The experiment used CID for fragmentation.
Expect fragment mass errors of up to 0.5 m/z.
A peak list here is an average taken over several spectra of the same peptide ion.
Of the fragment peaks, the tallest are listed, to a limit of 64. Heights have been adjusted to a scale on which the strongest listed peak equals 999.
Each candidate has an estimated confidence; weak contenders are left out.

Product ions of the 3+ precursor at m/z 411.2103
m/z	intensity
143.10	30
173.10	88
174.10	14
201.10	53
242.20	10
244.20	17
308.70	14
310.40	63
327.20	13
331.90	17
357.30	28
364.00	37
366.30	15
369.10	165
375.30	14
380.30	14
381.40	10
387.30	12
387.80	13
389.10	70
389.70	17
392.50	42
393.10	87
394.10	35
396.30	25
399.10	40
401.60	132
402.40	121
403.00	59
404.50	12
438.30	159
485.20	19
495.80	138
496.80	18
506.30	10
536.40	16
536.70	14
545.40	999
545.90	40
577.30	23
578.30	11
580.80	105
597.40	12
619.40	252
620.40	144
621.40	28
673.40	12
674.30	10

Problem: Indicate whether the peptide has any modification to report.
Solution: No modification to report.

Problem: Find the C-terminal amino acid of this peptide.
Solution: It is lysine (K).

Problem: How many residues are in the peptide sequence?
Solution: Residue count: 11.

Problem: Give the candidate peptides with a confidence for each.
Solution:
* AAVDNKDELEK 0.99

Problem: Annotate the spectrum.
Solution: {"b2": 143.10, "b4": 357.30, "y9+++": 364.00, "y3": 389.10, "y7++": 438.30, "y8++": 495.80, "y9++": 545.40, "y10++": 580.80}